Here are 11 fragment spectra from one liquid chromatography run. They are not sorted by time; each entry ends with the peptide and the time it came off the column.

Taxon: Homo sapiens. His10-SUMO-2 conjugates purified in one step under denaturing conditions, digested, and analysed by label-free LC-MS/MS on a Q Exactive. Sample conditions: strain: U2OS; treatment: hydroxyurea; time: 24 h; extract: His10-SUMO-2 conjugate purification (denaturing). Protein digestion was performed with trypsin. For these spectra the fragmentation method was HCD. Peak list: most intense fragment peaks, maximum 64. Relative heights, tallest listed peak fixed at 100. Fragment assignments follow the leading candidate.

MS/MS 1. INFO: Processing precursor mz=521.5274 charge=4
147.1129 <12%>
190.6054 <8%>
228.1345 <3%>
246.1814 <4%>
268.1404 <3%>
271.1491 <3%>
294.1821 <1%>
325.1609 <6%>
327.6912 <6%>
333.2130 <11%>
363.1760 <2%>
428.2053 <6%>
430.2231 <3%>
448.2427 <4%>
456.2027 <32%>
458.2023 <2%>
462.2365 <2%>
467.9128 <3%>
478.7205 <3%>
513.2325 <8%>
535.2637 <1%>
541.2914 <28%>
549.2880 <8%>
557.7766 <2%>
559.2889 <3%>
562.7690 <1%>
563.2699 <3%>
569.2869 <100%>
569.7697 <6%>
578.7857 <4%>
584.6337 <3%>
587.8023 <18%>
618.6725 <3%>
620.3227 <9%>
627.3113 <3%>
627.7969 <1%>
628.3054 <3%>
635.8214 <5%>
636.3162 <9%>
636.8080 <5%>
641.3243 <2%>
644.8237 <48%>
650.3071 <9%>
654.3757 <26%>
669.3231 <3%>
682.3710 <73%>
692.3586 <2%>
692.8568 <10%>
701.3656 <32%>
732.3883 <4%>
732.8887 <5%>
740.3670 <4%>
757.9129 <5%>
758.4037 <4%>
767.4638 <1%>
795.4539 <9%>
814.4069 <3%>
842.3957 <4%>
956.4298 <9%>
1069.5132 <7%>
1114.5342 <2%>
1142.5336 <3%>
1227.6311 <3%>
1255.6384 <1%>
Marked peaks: 147.1129 -> y1 | 246.1814 -> y2 | 333.2130 -> y3 | 448.2427 -> y4 | 549.2880 -> y5 | 620.3227 -> y6 | 814.4069 -> y8 | 559.2889 -> y10++ | 587.8023 -> y11++ | 644.8237 -> y12++ | 701.3656 -> y13++ | 467.9128 -> y13+++ | 757.9129 -> y14++ | 268.1404 -> b2 | 325.1609 -> b3 | 456.2027 -> b4 | 569.2869 -> b5 | 682.3710 -> b6 | 795.4539 -> b7 | 732.3883 -> b13++ | 635.8214 -> y12-H2O++ | 636.3162 -> y12-NH3++ | 692.3586 -> y13-H2O++ | 692.8568 -> y13-NH3++ | 428.2053 -> a4 | 541.2914 -> a5 | 654.3757 -> a6 | 767.4638 -> a7 | 228.1345 -> LN internal | 732.8887 -> b13++ isotope
Best hit: (pyro)-QRGMLILNGFRGHATDSVK, probability 99%
Retention time: 55.7 min

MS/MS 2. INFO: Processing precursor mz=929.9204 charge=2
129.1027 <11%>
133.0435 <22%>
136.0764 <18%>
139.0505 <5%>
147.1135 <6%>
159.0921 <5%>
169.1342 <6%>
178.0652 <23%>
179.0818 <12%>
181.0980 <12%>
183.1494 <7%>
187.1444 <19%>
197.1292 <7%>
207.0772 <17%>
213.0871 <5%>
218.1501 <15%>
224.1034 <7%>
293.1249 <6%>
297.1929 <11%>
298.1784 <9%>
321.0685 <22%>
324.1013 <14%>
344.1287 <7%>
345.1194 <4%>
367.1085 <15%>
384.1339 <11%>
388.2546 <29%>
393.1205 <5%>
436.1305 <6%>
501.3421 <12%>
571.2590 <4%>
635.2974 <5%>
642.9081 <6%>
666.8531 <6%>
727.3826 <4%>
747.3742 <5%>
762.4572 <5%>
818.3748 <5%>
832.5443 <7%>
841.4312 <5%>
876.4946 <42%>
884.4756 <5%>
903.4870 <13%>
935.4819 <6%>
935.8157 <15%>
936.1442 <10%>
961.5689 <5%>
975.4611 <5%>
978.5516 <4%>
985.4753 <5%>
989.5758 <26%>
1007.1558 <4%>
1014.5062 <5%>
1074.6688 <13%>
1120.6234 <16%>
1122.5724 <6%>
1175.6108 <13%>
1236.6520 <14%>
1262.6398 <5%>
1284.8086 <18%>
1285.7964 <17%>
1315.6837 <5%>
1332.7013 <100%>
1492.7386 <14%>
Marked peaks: 147.1135 -> y1 | 218.1501 -> y2 | 388.2546 -> y4 | 501.3421 -> y5 | 762.4572 -> y7 | 876.4946 -> y8 | 989.5758 -> y9 | 1120.6234 -> y10 | 1332.7013 -> y12 | 666.8531 -> y12++ | 1492.7386 -> y13 | 207.0772 -> b1 | 367.1085 -> b2 | 129.1027 -> y1-H2O | 1315.6837 -> y12-NH3 | 818.3748 -> y14-NH3++ | 179.0818 -> a1 | 213.0871 -> PD internal | 321.0685 -> C(cam)C(cam) internal | 344.1287 -> PDM internal | 571.2590 -> PDMIN internal | 133.0435 -> C(cam) immonium | 136.0764 -> Y immonium
Best hit: (carb)-YC(cam)C(cam)PDMINNFLGLAK, probability 99%
Retention time: 95.6 min

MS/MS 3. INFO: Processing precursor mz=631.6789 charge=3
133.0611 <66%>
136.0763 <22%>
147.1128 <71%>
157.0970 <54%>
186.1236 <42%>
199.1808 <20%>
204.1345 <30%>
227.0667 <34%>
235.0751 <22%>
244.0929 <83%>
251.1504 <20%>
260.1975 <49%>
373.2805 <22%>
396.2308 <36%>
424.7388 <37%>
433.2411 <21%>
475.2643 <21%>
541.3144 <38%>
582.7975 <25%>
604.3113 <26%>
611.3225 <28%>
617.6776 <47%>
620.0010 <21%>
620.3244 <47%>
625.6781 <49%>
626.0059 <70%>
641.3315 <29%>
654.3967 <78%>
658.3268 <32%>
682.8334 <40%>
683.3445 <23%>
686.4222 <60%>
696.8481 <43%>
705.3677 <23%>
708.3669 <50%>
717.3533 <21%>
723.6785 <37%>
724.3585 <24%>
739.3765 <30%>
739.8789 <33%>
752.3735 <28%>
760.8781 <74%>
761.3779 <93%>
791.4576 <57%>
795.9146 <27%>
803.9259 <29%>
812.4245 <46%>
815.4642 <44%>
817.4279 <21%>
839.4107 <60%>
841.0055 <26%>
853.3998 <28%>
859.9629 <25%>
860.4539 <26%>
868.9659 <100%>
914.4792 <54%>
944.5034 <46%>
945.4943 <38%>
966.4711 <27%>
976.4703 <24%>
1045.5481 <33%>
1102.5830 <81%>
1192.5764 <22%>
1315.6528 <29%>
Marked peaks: 147.1128 -> y1 | 260.1975 -> y2 | 373.2805 -> y3 | 686.4222 -> y6 | 815.4642 -> y7 | 944.5034 -> y8 | 1045.5481 -> y9 | 1102.5830 -> y10 | 620.3244 -> y11++ | 812.4245 -> y14++ | 868.9659 -> y15++ | 157.0970 -> b1 | 541.3144 -> b4 | 654.3967 -> b5 | 791.4576 -> b6 | 396.2308 -> b6++ | 424.7388 -> b7++ | 475.2643 -> b8++ | 604.3113 -> b10++ | 696.8481 -> b12++ | 760.8781 -> b13++ | 817.4279 -> b14++ | 611.3225 -> y11-H2O++ | 803.9259 -> y14-NH3++ | 859.9629 -> y15-H2O++ | 860.4539 -> y15-NH3++ | 752.3735 -> b13-NH3++ | 625.6781 -> parent-H2O+++ | 626.0059 -> parent-NH3+++ | 251.1504 -> IH internal | 761.3779 -> b13++ isotope
Best hit: (carb)-IIDRIHGTEEGQQILK, probability 99%
Retention time: 61.4 min

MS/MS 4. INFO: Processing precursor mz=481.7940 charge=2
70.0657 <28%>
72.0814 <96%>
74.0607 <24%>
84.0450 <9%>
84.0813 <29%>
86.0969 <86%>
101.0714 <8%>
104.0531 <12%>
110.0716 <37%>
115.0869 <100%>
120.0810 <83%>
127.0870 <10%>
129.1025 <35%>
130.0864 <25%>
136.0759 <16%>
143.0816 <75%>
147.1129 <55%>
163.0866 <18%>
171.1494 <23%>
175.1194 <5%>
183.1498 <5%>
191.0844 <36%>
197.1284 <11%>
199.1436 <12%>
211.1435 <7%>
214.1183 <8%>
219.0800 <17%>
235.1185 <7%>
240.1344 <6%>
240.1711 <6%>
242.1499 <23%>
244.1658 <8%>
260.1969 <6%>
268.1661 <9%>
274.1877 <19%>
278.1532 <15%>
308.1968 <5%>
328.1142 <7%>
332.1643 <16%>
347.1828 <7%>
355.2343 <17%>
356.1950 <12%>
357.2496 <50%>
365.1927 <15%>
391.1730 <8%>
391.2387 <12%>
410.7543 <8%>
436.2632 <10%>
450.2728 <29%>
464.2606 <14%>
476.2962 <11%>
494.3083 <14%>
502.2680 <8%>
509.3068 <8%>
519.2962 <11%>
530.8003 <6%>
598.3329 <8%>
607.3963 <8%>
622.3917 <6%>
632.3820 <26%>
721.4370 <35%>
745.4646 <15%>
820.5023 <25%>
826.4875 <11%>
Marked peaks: 147.1129 -> y1 | 260.1969 -> y2 | 357.2496 -> y3 | 494.3083 -> y4 | 607.3963 -> y5 | 721.4370 -> y6 | 820.5023 -> y7 | 410.7543 -> y7++ | 143.0816 -> b1 | 242.1499 -> b2 | 356.1950 -> b3 | 129.1025 -> y1-H2O | 130.0864 -> y1-NH3 | 476.2962 -> y4-H2O | 115.0869 -> a1 | 183.1498 -> PL-CO internal | 211.1435 -> PL internal | 214.1183 -> VN internal | 235.1185 -> HP internal | 365.1927 -> NLH internal | 464.2606 -> VNLH internal | 70.0657 -> P immonium | 72.0814 -> V immonium | 84.0813 -> K-NH3 immonium | 86.0969 -> L/I immonium | 110.0716 -> H immonium
Best hit: (carb)-VVNLHPLK, probability 99%
Retention time: 52.8 min

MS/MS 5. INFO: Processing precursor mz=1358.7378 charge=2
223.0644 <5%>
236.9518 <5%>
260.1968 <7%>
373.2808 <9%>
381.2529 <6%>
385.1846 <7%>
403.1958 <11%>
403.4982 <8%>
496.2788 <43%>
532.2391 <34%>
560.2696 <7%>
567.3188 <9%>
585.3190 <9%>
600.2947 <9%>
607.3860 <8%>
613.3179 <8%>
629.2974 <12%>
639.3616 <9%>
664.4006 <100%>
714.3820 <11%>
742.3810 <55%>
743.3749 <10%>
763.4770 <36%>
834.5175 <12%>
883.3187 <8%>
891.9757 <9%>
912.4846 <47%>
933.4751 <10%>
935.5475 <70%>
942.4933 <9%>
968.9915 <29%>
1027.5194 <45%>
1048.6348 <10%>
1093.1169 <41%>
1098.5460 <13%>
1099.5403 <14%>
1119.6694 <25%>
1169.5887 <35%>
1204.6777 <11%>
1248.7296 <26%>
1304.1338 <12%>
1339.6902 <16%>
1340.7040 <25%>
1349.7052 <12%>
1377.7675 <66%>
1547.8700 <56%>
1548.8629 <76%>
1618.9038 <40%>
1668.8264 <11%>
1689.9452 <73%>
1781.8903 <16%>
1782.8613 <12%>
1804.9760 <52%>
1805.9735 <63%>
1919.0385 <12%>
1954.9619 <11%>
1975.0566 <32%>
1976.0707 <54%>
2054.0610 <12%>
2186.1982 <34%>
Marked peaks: 260.1968 -> y2 | 373.2808 -> y3 | 607.3860 -> y5 | 664.4006 -> y6 | 763.4770 -> y7 | 834.5175 -> y8 | 935.5475 -> y9 | 1048.6348 -> y10 | 1119.6694 -> y11 | 1248.7296 -> y12 | 1377.7675 -> y13 | 1547.8700 -> y15 | 1618.9038 -> y16 | 1689.9452 -> y17 | 1804.9760 -> y18 | 1975.0566 -> y20 | 1093.1169 -> y22++ | 403.1958 -> b3 | 532.2391 -> b4 | 629.2974 -> b5 | 742.3810 -> b6 | 912.4846 -> b8 | 1027.5194 -> b9 | 1098.5460 -> b10 | 1169.5887 -> b11 | 1339.6902 -> b13 | 1668.8264 -> b16 | 1781.8903 -> b17 | 385.1846 -> b3-H2O | 933.4751 -> b18-NH3++ | 968.9915 -> b19-NH3++ | 714.3820 -> a6 | 1349.7052 -> parent-H2O++ | 381.2529 -> PLGL internal | 496.2788 -> PLGLD internal | 567.3188 -> PLGLDA internal | 1099.5403 -> b10 isotope | 1340.7040 -> b13 isotope | 1548.8629 -> y15 isotope | 1805.9735 -> y18 isotope | 1976.0707 -> y20 isotope
Best hit: (pyro)-QKYEPLGLDAAGIEEAITAVGSFILK, probability 90%
Retention time: 103.3 min

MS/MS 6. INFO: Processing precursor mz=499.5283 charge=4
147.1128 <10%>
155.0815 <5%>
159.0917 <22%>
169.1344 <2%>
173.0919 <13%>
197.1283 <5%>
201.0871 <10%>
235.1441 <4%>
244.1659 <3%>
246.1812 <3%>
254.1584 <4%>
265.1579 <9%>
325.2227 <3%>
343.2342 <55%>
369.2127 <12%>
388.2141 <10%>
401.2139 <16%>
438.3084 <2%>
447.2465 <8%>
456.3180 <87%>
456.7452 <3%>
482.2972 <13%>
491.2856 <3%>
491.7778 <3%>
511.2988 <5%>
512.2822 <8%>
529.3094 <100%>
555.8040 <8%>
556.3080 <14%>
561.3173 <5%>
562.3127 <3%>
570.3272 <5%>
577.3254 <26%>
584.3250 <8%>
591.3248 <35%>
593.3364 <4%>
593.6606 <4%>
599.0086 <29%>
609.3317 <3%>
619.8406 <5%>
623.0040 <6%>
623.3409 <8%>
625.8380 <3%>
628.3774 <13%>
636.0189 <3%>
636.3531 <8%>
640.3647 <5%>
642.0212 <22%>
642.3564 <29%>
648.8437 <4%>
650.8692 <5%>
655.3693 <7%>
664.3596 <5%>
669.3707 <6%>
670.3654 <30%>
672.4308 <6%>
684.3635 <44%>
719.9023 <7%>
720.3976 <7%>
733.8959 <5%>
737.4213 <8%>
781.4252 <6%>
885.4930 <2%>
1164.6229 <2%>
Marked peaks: 147.1128 -> y1 | 529.3094 -> y4 | 265.1579 -> y4++ | 628.3774 -> y5 | 561.3173 -> y14+++ | 599.0086 -> y15+++ | 642.0212 -> y16+++ | 201.0871 -> b2 | 885.4930 -> b8 | 491.7778 -> b9++ | 555.8040 -> b10++ | 591.3248 -> b11++ | 684.3635 -> b12++ | 733.8959 -> b13++ | 511.2988 -> y4-H2O | 512.2822 -> y4-NH3 | 1164.6229 -> b11-NH3 | 173.0919 -> a2 | 169.1344 -> VP-CO internal | 197.1283 -> VP internal | 159.0917 -> W immonium | 642.3564 -> y16+++ isotope
Best hit: AELARSTRPQAWVPREK, probability 99%
Retention time: 34.1 min

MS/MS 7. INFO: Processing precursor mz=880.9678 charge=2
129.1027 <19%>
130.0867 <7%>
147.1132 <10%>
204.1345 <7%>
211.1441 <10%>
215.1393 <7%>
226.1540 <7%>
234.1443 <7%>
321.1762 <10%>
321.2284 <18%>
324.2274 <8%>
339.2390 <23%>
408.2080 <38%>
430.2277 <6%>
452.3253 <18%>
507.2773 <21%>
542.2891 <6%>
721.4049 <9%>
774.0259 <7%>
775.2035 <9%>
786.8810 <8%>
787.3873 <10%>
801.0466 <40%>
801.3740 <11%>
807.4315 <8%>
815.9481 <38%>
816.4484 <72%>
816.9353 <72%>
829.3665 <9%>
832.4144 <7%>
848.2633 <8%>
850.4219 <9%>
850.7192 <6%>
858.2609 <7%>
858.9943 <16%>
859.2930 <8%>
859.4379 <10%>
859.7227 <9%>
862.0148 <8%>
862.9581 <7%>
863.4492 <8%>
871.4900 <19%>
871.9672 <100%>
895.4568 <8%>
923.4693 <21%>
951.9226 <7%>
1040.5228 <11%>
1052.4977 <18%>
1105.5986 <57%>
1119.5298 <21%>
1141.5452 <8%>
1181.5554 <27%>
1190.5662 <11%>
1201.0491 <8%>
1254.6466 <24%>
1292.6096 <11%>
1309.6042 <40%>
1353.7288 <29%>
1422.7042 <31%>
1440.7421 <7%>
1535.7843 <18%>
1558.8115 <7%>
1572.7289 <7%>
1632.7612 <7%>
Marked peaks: 147.1132 -> y1 | 234.1443 -> y2 | 321.1762 -> y3 | 408.2080 -> y4 | 507.2773 -> y5 | 721.4049 -> y7 | 923.4693 -> y9 | 1052.4977 -> y10 | 1181.5554 -> y11 | 1309.6042 -> y12 | 1422.7042 -> y13 | 1535.7843 -> y14 | 816.9353 -> y15++ | 226.1540 -> b2 | 339.2390 -> b3 | 452.3253 -> b4 | 1040.5228 -> b9 | 1254.6466 -> b11 | 1353.7288 -> b12 | 1440.7421 -> b13 | 129.1027 -> y1-H2O | 130.0867 -> y1-NH3 | 1292.6096 -> y12-NH3 | 321.2284 -> b3-H2O | 871.9672 -> parent-H2O++ | 211.1441 -> PL internal | 215.1393 -> TI internal | 324.2274 -> PLI internal
Best hit: KPLIQEESDTIVSSSK, probability 99%
Retention time: 44.0 min

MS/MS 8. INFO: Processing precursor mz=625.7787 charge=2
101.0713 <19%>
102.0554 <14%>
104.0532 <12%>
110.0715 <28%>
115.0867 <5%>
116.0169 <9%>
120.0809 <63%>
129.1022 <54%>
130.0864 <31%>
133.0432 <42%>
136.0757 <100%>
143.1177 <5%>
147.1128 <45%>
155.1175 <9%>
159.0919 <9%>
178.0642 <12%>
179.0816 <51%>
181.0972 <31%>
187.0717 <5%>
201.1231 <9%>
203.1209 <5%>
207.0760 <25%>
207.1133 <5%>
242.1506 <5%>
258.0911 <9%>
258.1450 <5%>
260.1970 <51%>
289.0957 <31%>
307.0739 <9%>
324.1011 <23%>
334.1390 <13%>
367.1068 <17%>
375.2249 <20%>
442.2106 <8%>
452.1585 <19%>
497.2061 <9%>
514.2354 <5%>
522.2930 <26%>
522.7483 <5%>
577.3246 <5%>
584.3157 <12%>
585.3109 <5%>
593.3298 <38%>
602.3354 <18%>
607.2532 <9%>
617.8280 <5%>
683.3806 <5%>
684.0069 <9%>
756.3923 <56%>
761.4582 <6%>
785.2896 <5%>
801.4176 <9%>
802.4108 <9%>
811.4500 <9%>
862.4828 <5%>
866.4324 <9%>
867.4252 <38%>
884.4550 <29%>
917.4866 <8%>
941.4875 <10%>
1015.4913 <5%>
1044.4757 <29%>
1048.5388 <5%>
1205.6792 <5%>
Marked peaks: 147.1128 -> y1 | 260.1970 -> y2 | 375.2249 -> y3 | 522.2930 -> y4 | 593.3298 -> y5 | 756.3923 -> y6 | 884.4550 -> y7 | 1044.4757 -> y8 | 522.7483 -> y8++ | 207.0760 -> b1 | 367.1068 -> b2 | 129.1022 -> y1-H2O | 130.0864 -> y1-NH3 | 867.4252 -> y7-NH3 | 514.2354 -> y8-NH3++ | 179.0816 -> a1 | 289.0957 -> C(cam)Q internal | 334.1390 -> AFD internal | 452.1585 -> C(cam)QY internal | 497.2061 -> YAFD internal | 101.0713 -> Q immonium | 120.0809 -> F immonium | 133.0432 -> C(cam) immonium | 136.0757 -> Y immonium
Best hit: (carb)-YC(cam)QYAFDLK, probability 99%
Retention time: 70.7 min

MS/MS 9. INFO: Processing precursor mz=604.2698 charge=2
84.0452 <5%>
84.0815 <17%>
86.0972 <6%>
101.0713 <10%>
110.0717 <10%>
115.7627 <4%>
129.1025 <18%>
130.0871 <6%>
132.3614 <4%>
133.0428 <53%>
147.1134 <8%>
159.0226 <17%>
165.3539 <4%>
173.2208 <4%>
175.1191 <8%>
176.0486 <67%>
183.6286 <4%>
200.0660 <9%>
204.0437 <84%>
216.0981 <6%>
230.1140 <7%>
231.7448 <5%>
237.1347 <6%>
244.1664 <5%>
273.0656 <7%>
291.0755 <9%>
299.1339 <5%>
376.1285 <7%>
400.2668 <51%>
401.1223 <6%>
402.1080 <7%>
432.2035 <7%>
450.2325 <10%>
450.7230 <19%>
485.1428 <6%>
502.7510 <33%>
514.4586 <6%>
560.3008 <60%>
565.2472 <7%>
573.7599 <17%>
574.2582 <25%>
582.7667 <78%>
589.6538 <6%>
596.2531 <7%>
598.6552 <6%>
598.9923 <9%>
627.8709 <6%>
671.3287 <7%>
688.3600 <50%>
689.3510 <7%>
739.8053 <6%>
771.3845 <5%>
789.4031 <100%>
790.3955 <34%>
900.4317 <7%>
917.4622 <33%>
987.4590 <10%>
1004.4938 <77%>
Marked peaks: 147.1134 -> y1 | 400.2668 -> y3 | 560.3008 -> y4 | 688.3600 -> y5 | 789.4031 -> y6 | 917.4622 -> y7 | 1004.4938 -> y8 | 502.7510 -> y8++ | 204.0437 -> b1 | 291.0755 -> b2 | 129.1025 -> y1-H2O | 130.0871 -> y1-NH3 | 671.3287 -> y5-NH3 | 900.4317 -> y7-NH3 | 450.2325 -> y7-H2O++ | 450.7230 -> y7-NH3++ | 987.4590 -> y8-NH3 | 273.0656 -> b2-H2O | 401.1223 -> b3-H2O | 402.1080 -> b3-NH3 | 176.0486 -> a1 | 216.0981 -> SQ internal | 230.1140 -> QT internal | 84.0452 -> Q-NH3 immonium | 84.0815 -> K-NH3 immonium | 101.0713 -> Q immonium | 133.0428 -> C(cam) immonium
Best hit: (carb)-C(cam)SQTQC(cam)PRK, probability 99%
Retention time: 8.5 min

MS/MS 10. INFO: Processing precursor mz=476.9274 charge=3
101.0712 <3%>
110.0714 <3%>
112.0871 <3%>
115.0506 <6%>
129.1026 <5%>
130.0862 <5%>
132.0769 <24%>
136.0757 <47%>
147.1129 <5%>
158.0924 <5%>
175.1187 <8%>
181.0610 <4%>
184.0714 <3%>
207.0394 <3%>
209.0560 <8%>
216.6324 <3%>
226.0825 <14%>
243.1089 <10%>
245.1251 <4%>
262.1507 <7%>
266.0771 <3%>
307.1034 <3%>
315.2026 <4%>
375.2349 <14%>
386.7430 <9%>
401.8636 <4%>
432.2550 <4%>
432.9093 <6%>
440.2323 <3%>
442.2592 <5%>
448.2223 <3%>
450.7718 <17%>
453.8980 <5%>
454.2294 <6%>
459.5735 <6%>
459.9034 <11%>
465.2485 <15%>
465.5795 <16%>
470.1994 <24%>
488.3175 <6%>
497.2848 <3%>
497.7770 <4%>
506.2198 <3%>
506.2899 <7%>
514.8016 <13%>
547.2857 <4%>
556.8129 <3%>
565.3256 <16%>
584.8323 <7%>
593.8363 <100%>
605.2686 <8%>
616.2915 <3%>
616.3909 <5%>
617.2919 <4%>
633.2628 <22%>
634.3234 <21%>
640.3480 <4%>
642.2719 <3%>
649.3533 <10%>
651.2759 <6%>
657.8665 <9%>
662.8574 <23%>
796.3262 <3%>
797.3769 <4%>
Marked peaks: 175.1187 -> y1 | 262.1507 -> y2 | 375.2349 -> y3 | 488.3175 -> y4 | 386.7430 -> y6++ | 450.7718 -> y7++ | 514.8016 -> y8++ | 565.3256 -> y9++ | 593.8363 -> y10++ | 657.8665 -> y11++ | 243.1089 -> b2 | 158.0924 -> y1-NH3 | 245.1251 -> y2-NH3 | 442.2592 -> y7-NH3++ | 506.2899 -> y8-NH3++ | 556.8129 -> y9-NH3++ | 584.8323 -> y10-H2O++ | 649.3533 -> y11-NH3++ | 226.0825 -> b2-NH3 | 101.0712 -> Q immonium | 112.0871 -> R-NH3 immonium
Best hit: NQGTQQRQLLSR, probability 99%
Retention time: 21.0 min

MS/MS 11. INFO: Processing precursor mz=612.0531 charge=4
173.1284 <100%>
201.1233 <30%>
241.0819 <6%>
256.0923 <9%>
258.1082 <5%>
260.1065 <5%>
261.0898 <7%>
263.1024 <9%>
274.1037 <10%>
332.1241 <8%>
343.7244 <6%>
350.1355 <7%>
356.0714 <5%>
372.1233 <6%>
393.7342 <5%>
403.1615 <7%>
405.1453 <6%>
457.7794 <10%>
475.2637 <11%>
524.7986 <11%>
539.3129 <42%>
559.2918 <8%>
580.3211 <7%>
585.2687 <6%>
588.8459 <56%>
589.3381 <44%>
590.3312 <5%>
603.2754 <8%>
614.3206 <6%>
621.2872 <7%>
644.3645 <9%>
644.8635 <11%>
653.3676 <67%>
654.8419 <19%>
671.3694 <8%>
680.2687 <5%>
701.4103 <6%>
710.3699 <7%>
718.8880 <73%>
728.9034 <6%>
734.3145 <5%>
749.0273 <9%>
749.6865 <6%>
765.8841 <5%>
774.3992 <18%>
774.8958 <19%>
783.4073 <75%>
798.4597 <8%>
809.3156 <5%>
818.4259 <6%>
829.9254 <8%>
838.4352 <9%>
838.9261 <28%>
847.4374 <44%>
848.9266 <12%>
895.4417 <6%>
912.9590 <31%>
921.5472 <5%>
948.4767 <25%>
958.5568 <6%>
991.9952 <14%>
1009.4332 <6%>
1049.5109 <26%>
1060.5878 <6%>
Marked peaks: 343.7244 -> y5++ | 457.7794 -> y7++ | 539.3129 -> y8++ | 588.8459 -> y9++ | 653.3676 -> y10++ | 718.8880 -> y11++ | 783.4073 -> y12++ | 847.4374 -> y13++ | 912.9590 -> y14++ | 948.4767 -> y15++ | 991.9952 -> y16++ | 1049.5109 -> y17++ | 749.0273 -> y18+++ | 201.1233 -> b2 | 621.2872 -> b6 | 1009.4332 -> b9 | 798.4597 -> y6-NH3 | 1060.5878 -> y8-NH3 | 644.3645 -> y10-H2O++ | 710.3699 -> y11-NH3++ | 774.3992 -> y12-H2O++ | 774.8958 -> y12-NH3++ | 838.4352 -> y13-H2O++ | 838.9261 -> y13-NH3++ | 603.2754 -> b6-H2O | 734.3145 -> b7-H2O | 173.1284 -> a2 | 256.0923 -> N(deam)SA-H2O internal | 258.1082 -> QE internal | 260.1065 -> MQ internal | 261.0898 -> EM internal | 263.1024 -> FN(deam) internal | 274.1037 -> N(deam)SA internal | 332.1241 -> FN(deam)S-H2O internal | 350.1355 -> FN(deam)S internal | 405.1453 -> N(deam)SAM internal | 644.8635 -> y10-H2O++ isotope
Best hit: SIFN(deam)SAMQEMEVYVENIRRK, probability 99%
Retention time: 82.6 min